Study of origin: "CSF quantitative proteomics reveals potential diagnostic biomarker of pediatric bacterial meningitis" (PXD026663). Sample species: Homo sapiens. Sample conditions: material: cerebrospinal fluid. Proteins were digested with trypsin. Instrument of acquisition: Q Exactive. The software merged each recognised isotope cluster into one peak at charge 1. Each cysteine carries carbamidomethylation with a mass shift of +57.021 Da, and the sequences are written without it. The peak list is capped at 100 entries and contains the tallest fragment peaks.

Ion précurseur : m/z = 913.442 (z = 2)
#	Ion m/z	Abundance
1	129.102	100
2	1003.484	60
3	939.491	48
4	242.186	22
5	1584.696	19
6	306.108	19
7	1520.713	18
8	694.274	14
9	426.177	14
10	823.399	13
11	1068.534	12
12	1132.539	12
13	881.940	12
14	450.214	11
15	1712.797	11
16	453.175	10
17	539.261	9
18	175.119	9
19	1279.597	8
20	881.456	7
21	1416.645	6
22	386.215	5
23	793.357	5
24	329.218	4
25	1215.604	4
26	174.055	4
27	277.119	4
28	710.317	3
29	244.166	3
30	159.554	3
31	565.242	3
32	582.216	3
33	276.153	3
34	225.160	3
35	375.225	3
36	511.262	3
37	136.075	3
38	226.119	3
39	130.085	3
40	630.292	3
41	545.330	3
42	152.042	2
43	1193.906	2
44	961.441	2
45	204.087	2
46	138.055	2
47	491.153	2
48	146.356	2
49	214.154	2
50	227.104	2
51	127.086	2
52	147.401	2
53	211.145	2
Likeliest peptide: LKSW(+31.99)FEPLVEDM(+15.99)QR
Estimated confidence: highly likely
Close rivals: none close
Molecular formula: C81H124N20O26S | Monoisotopic mass: 1824.8716 Da | Share of listed intensity explained: 56% | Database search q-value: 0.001 | Protein: Apolipoprotein E (APOE, P02649) | Protein's organism: Homo sapiens | Measured neutral mass: 1824.869 Da
Interpreted peaks:
y1	175.119
b2-NH3	225.160
b2	242.186
b3	329.218
y3-CH4SO	386.215
y3	450.214
SW(+31.99)F internal	453.175
y4	565.242
SW(+31.99)FE internal	582.216
y5	694.274
y6	793.357
b6	823.399
y8-CH4SO	939.491
y8	1003.484
y9-CH4SO	1068.534
y9	1132.539
y10-CH4SO	1215.604
y10	1279.597
y12-CH4SO	1520.713
y12	1584.696
y13	1712.797